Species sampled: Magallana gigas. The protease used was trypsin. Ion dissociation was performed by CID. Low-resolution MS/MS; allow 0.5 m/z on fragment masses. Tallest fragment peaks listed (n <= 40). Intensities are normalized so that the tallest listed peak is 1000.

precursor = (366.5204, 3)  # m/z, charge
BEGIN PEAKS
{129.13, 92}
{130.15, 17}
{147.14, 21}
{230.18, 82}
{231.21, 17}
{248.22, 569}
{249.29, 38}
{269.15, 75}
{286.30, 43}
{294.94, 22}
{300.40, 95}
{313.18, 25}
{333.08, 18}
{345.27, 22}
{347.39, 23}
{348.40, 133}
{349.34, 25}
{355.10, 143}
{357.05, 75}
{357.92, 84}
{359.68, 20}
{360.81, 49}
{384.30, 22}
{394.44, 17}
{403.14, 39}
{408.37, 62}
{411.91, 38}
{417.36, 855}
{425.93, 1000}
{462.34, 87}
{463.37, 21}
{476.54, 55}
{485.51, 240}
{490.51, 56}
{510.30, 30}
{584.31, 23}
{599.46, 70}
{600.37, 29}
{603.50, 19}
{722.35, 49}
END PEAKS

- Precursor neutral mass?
  By the relation M = (m/z − 1.00728) × 3, M is 1096.539 Da.

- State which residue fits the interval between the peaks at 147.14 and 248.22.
  The step is 101.08; threonine (T) has residue mass 101.05 and matches it.

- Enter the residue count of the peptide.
  It has 9 residues.

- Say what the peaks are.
  147.14 -> y1 +K, 248.22 -> y2 +T, 510.30 -> y4 +FD, 313.18 -> y5++ +D, 485.51 -> y8++ +TDK, 230.18 -> b2 +KT, 294.94 -> b5++ +DKD, 425.93 -> b7++ +FD, 129.13 -> y1-H2O

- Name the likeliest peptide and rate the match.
  KTDKDFDTK 99%

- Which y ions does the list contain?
  y1, y2, y4, y5 and y8.

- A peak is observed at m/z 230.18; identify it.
  m/z 230.18, ion b2, the first 2 residues (KT), charge 1+.

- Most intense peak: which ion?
  Peak at m/z 425.93, assigned b7++: the first 7 residues (KTDKDFD), charge 2+.